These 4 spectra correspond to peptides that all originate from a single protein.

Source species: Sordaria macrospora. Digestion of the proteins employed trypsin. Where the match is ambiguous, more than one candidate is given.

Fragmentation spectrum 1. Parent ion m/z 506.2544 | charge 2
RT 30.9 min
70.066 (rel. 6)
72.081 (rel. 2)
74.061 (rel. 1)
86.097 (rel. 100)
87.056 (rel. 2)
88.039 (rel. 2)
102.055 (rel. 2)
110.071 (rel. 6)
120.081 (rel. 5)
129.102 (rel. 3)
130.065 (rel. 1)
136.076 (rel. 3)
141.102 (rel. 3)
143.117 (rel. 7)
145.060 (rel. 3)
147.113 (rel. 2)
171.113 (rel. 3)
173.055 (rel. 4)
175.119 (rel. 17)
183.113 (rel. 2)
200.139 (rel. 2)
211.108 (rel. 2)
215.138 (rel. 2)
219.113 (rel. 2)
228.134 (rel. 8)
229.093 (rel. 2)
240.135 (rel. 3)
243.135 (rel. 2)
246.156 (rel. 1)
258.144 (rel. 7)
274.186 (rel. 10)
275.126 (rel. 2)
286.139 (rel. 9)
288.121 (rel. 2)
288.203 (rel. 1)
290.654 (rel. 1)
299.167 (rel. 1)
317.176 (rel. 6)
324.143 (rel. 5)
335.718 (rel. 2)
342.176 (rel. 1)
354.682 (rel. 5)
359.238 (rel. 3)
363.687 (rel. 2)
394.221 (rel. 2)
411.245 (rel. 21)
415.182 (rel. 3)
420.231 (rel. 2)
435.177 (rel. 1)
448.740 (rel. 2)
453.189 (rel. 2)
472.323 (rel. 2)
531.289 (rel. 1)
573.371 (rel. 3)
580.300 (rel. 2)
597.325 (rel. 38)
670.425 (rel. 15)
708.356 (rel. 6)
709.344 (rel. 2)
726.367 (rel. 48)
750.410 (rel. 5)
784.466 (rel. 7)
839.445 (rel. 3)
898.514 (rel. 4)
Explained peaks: {"Imm-V": 72.08, "Imm-L/I": 86.10, "a(1)": 88.04, "Imm-E": 102.06, "Imm-H": 110.07, "int(GI-CO)": 143.12, "a(2)": 145.06, "int(GI)": 171.11, "b(2)": 173.06, "y(1)": 175.12, "int(IE-CO)": 215.14, "int(IE)": 243.14, "a(3)": 258.14, "y(2)": 274.19, "b(3)": 286.14, "y(4)-NH3²⁺": 290.65, "y(4)²⁺": 299.17, "int(WH)": 324.14, "y(5)-H2O²⁺": 354.68, "y(5)²⁺": 363.69, "y(3)-NH3": 394.22, "y(3)": 411.25, "b(4)": 415.18, "y(6)²⁺": 420.23, "int(EWH-H2O)": 435.18, "y(7)²⁺": 448.74, "int(EWH)": 453.19, "y(4)-NH3": 580.30, "y(4)": 597.33, "y(5)-H2O": 708.36, "y(5)-NH3": 709.34, "y(5)": 726.37, "y(6)": 839.45}
Rank 1: DGIEWHVR
Reliability: 99%
Could also be: none
Probable co-eluting peptide: INNPTILAR (2+, m/z 506.30): b(2) 228.13, y(2) 246.16, b(3) 342.18, y(3) 359.24, y(4) 472.32, y(5) 573.37, y(6) 670.43, y(7) 784.47, y(8) 898.51

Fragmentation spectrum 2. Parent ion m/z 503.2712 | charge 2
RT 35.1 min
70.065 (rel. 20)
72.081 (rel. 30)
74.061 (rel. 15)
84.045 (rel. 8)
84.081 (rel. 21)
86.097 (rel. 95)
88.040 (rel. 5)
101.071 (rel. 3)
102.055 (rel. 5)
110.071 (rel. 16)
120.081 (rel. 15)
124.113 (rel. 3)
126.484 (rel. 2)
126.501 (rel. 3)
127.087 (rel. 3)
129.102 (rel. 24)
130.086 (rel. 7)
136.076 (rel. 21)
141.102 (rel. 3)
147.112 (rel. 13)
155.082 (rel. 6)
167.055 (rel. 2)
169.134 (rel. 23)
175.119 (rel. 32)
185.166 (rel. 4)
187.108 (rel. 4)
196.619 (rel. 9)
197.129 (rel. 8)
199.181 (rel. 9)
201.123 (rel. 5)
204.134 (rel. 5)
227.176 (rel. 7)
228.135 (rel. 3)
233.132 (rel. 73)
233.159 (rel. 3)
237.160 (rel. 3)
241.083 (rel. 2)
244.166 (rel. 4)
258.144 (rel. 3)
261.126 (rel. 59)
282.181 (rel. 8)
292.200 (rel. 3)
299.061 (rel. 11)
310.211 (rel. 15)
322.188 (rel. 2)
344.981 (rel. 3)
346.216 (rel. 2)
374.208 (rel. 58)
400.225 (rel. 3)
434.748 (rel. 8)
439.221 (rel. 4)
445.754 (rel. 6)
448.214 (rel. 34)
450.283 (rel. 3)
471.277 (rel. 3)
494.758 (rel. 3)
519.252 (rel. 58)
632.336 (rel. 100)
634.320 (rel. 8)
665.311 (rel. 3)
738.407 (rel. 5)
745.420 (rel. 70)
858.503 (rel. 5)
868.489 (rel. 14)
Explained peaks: {"Imm-T": 74.06, "Imm-L/I": 86.10, "Imm-D": 88.04, "y(1)": 175.12, "b(2)-CH4SO": 197.13, "int(LL-CO)": 199.18, "int(LL)": 227.18, "a(2)": 233.13, "b(2)": 261.13, "b(3)-CH4SO": 310.21, "a(3)": 346.22, "b(3)": 374.21, "y(4)": 448.21, "p-CH4SO²⁺": 471.28, "p-NH3²⁺": 494.76, "y(5)": 519.25, "y(6)": 632.34, "y(7)": 745.42, "y(8)": 858.50}
Rank 1: M[+15.9949]LLLAGTDR
Reliability: 90%
Could also be: none

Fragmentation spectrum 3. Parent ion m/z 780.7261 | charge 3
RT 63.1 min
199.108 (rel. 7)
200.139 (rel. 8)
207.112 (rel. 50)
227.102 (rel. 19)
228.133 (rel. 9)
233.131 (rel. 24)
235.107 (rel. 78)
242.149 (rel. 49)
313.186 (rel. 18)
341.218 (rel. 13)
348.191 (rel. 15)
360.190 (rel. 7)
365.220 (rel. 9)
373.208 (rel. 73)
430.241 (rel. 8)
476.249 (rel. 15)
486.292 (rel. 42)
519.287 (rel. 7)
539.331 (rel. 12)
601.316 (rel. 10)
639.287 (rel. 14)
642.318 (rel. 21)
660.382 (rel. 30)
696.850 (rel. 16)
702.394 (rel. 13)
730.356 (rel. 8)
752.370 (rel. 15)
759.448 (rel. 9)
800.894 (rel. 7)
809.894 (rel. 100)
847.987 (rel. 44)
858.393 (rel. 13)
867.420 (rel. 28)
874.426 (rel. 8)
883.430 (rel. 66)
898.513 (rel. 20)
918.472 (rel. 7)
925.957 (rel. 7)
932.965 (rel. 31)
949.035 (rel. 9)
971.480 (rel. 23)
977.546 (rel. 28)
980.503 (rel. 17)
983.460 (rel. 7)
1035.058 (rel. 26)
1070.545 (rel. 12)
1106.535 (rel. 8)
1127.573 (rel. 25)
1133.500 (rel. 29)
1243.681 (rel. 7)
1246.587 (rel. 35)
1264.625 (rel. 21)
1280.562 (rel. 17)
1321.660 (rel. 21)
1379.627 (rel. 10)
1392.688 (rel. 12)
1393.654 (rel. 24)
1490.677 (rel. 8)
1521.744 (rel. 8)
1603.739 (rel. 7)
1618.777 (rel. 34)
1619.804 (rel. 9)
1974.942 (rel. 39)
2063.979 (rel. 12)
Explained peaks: {"int(PE-CO)": 199.11, "int(QV-CO)": 200.14, "a(2)": 207.11, "int(PE)": 227.10, "int(QV)": 228.13, "b(2)": 235.11, "int(LQ)": 242.15, "int(ALQ)": 313.19, "int(LQV)": 341.22, "b(3)": 348.19, "y(3)": 373.21, "b(4)": 476.25, "y(4)": 486.29, "y(5)": 601.32, "int(PEAGHF)": 639.29, "y(12)²⁺": 696.85, "y(6)": 730.36, "y(13)-H2O²⁺": 752.37, "y(14)-H2O²⁺": 800.89, "y(14)²⁺": 809.89, "y(7)": 867.42, "y(15)-H2O²⁺": 874.43, "y(15)²⁺": 883.43, "y(16)²⁺": 932.97, "y(8)": 980.50, "y(9)": 1127.57, "y(10)": 1264.63, "y(11)": 1321.66, "y(12)": 1392.69, "y(13)": 1521.74, "y(14)": 1618.78}
Rank 1: YALQVFPEAGHFIHEDLPEK
Reliability: 99%
Could also be: none

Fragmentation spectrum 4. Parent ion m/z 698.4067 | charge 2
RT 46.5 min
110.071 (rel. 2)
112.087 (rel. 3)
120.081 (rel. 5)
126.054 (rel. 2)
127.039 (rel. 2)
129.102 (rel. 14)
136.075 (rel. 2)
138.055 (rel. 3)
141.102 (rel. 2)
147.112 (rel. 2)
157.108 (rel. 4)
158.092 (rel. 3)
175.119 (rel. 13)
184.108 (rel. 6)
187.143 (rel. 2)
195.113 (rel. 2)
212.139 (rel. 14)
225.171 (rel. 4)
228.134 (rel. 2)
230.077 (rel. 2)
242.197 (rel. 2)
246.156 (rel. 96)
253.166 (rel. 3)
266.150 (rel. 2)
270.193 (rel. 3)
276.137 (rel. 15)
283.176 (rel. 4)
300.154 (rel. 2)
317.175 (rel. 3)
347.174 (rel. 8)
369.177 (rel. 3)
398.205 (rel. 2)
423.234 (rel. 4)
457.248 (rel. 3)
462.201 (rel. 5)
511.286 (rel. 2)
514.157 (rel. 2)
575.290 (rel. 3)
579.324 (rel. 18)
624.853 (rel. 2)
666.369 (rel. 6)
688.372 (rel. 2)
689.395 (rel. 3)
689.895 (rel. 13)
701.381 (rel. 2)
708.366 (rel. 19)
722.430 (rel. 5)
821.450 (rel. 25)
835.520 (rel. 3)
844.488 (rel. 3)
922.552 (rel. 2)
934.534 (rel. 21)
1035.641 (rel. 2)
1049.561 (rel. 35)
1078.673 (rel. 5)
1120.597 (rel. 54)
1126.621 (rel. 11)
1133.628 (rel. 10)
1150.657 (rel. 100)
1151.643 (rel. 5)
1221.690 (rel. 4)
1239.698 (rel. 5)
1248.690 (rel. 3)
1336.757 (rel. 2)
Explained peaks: {"Imm-R-NH3": 112.09, "y(1)-H2O": 157.11, "y(1)-NH3": 158.09, "y(1)": 175.12, "a(2)": 242.20, "y(2)": 246.16, "b(2)-NH3": 253.17, "b(2)": 270.19, "int(LDA)": 300.15, "p-H2O²⁺": 689.40, "p-NH3²⁺": 689.90, "b(7)": 722.43, "b(8)": 835.52, "y(8)": 844.49, "b(9)": 922.55, "y(11)": 1126.62, "b(11)-NH3": 1133.63, "b(11)": 1150.66, "b(12)": 1221.69, "y(12)": 1239.70}
Rank 1: RLPNAGILSLDAR
Reliability: 99%
Could also be: none
Probable co-eluting peptide: M[+15.9949]KADLLEGVTFR (2+, m/z 698.37): b(2) 276.14, b(3) 347.17, y(3) 423.23, b(4) 462.20, y(5) 579.32, b(6) 688.37, y(6) 708.37, y(7) 821.45, y(8) 934.53, y(9) 1049.56, y(10) 1120.60, y(11) 1248.69

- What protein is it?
  Protein phosphatase methylesterase 1 (SMACR_00231, A0A8S9A1D1).

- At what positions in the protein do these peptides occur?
  RLPNAGILSLDAR (162-174), DGIEWHVR (300-307), MLLLAGTDR (384-392), YALQVFPEAGHFIHEDLPEK (406-425).

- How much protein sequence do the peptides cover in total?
  50 of the 458 residues, or 11%.